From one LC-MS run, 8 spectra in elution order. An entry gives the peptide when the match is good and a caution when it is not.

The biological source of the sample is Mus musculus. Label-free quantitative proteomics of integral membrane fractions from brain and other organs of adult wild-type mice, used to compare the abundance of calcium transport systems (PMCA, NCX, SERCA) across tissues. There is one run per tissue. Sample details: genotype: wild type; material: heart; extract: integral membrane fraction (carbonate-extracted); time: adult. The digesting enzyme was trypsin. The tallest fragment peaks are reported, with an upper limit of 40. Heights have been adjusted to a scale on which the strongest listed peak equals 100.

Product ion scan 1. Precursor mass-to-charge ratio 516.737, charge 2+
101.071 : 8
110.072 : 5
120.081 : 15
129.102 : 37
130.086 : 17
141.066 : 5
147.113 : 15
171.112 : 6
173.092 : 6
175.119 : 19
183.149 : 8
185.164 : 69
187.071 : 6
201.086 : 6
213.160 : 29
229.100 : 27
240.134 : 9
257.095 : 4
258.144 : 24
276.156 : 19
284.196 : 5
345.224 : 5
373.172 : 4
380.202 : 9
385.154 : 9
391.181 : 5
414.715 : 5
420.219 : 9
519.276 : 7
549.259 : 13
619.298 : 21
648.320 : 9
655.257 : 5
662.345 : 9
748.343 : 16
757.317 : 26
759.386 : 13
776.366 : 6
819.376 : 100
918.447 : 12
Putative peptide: C(pyrocam)IQEKDEK
Conf.: leaning
Fragment ions: 101.071 = Imm-Q, 129.102 = y1-H2O, 130.086 = y1-NH3, 147.113 = y1, 229.100 = a2, 257.095 = b2, 258.144 = y2-H2O, 276.156 = y2, 373.172 = y3-H2O, 385.154 = b3, 391.181 = y3, 519.276 = y4, 648.320 = y5, 757.317 = b6

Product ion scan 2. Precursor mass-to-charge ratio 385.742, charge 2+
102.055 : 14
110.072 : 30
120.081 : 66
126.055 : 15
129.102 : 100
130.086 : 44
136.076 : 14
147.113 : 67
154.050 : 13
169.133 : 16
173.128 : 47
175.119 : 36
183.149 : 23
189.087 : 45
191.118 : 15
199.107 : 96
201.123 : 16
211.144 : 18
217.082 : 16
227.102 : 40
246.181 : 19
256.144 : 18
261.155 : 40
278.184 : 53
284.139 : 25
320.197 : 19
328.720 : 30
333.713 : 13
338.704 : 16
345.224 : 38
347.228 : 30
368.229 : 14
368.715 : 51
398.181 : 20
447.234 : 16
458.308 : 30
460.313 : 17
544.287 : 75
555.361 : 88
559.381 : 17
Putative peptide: NPVLTVK
Conf.: confident
Fragment ions: 129.102 = y1-H2O, 130.086 = y1-NH3, 147.113 = y1, 246.181 = y2, 328.720 = y6++, 347.228 = y3, 460.313 = y4, 559.381 = y5

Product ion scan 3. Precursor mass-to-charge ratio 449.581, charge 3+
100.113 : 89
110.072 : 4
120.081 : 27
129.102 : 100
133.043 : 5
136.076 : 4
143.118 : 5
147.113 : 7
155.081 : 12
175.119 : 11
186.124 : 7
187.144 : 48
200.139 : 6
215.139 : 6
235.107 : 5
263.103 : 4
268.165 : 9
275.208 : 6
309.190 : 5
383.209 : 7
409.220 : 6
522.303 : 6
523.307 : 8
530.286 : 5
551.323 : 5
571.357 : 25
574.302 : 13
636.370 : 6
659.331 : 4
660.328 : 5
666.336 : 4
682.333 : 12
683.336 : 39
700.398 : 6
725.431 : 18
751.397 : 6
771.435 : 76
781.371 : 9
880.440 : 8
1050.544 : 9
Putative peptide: AKPGLVDDFEKK
Conf.: fairly confident
Fragment ions: 120.081 = Imm-F, 129.102 = y1-H2O, 147.113 = y1, 200.139 = b2, 275.208 = y2, 551.323 = y4, 574.302 = y10++, 781.371 = y6, 880.440 = y7, 1050.544 = y9

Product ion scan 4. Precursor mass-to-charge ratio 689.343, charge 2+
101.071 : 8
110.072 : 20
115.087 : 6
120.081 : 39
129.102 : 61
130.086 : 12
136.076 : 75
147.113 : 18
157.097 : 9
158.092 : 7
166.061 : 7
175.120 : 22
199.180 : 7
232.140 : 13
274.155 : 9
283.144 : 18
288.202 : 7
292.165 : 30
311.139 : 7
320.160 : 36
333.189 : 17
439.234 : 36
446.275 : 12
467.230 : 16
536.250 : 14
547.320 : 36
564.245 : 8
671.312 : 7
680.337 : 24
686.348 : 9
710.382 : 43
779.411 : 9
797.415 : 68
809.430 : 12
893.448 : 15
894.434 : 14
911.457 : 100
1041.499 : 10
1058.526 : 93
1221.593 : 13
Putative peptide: (fo)-KYFNSYTLTGR
Conf.: leaning
Lower-ranked matches: K(fo)YFNSYTLTGR, doubtful
Fragment ions (top candidate): 120.081 = Imm-F, 129.102 = a1, 136.076 = Imm-Y, 157.097 = b1, 158.092 = y1-NH3, 175.120 = y1, 232.140 = y2, 283.144 = int YF-CO, 292.165 = a2, 311.139 = int YF, 320.160 = b2, 333.189 = y3, 439.234 = a3, 446.275 = y4, 467.230 = b3, 547.320 = y5, 564.245 = b4-NH3, 680.337 = parent-H2O++, 710.382 = y6, 779.411 = y7-H2O, 797.415 = y7, 893.448 = y8-H2O, 894.434 = y8-NH3, 911.457 = y8, 1041.499 = y9-NH3, 1058.526 = y9, 1221.593 = y10

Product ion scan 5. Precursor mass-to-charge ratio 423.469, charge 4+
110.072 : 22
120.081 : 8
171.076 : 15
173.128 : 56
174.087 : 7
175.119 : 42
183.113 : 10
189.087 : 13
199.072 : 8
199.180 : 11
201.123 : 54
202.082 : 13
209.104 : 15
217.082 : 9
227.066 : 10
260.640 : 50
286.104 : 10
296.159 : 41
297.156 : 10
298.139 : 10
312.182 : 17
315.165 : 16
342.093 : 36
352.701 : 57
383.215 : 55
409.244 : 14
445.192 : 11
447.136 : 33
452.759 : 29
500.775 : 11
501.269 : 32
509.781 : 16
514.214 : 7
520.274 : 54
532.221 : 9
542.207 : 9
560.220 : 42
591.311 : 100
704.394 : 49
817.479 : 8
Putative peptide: LST(fo)DDLNSLIAHAHR
Conf.: tentative
Lower-ranked matches: (fo)-LSTDDLNSLIAHAHR, doubtful; LS(fo)TDDLNSLIAHAHR, doubtful
Fragment ions (top candidate): 110.072 = Imm-H, 173.128 = a2, 174.087 = int NS-CO, 175.119 = y1, 183.113 = b2-H2O, 189.087 = int ST(fo)-CO, 199.072 = int ST(fo)-H2O, 201.123 = b2, 202.082 = int NS, 209.104 = int AH, 217.082 = int ST(fo), 260.640 = y4++, 296.159 = y5++, 297.156 = int LNS-H2O, 312.182 = y2, 315.165 = int LNS, 352.701 = y6++, 383.215 = y3, 409.244 = y7++, 445.192 = b4, 447.136 = int ST(fo)DD, 452.759 = y8++, 500.775 = y9-H2O++, 501.269 = y9-NH3++, 509.781 = y9++, 520.274 = y4, 532.221 = a5, 542.207 = b5-H2O, 560.220 = b5, 591.311 = y5, 704.394 = y6, 817.479 = y7

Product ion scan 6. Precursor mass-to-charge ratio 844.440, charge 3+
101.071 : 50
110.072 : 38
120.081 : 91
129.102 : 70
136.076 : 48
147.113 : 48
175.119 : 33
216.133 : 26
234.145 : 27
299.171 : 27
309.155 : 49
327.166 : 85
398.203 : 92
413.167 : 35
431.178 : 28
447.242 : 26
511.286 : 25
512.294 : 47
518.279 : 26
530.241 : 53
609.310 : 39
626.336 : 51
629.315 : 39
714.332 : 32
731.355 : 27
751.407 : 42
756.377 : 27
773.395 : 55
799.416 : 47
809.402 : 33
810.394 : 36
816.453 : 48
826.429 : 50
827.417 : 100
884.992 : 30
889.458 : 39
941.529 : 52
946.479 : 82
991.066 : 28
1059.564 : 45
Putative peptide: FDQC(cam)VLDK(cam)LGWVRPDLGQLSK
Conf.: doubtful
Lower-ranked matches: FDQC(cam)VLDKLGWVRPD(cam)LGQLSK, doubtful
Fragment ions (top candidate): 101.071 = Imm-Q, 120.081 = Imm-F, 129.102 = y1-H2O, 147.113 = y1, 216.133 = y2-H2O, 234.145 = y2, 884.992 = y15++, 941.529 = y16++, 991.066 = y17++

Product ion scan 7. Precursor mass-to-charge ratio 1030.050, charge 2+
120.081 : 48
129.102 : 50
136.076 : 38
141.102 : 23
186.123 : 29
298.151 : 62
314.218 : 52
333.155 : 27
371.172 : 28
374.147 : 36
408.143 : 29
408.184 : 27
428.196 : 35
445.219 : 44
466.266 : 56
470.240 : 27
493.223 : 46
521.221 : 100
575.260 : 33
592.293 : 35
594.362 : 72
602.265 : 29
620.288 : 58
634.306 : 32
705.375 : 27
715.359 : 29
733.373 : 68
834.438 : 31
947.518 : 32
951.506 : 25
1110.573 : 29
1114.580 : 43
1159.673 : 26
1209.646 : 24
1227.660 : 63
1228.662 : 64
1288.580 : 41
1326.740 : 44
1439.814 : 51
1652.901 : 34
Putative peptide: GMGGAFVLVLYDEIKK(cam)YV
Conf.: leaning
Fragment ions: 120.081 = Imm-F, 136.076 = Imm-Y, 314.218 = int KK(cam), 333.155 = int GGAF, 374.147 = b5, 408.143 = int YDE, 466.266 = y3, 493.223 = a6, 521.221 = b6, 592.293 = a7, 594.362 = y4, 620.288 = b7, 705.375 = a8, 715.359 = b8-H2O, 733.373 = b8, 951.506 = y7, 1114.580 = y8, 1209.646 = y9-H2O, 1227.660 = y9, 1228.662 = y9 13C, 1326.740 = y10, 1439.814 = y11

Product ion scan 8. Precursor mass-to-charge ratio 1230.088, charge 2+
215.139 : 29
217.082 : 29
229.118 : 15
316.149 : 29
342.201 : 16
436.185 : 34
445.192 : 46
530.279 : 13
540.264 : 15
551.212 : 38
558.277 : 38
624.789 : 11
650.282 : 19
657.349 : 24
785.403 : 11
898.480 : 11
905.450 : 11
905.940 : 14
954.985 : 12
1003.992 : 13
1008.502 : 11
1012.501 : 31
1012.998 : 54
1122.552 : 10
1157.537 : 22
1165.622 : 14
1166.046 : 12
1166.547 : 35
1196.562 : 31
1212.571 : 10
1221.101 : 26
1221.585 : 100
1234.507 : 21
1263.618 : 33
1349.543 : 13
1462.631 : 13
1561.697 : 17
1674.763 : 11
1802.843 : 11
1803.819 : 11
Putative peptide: SEVELVQIVIDGVNYLVDC(cam)EK, carrying a calcium ion in place of two protons (+37.947 Da) at an undetermined site
Conf.: fairly confident
Fragment ions: 217.082 = b2, 229.118 = int EV, 316.149 = b3, 342.201 = int VEL, 436.185 = y3, 445.192 = b4, 530.279 = a5, 540.264 = b5-H2O, 551.212 = y4, 558.277 = b5, 650.282 = y5, 657.349 = b6, 785.403 = b7, 898.480 = b8, 1196.562 = y10, 1221.101 = parent-H2O++, 1221.585 = parent-NH3++, 1263.618 = b11, 1349.543 = y11, 1462.631 = y12, 1561.697 = y13, 1674.763 = y14, 1802.843 = y15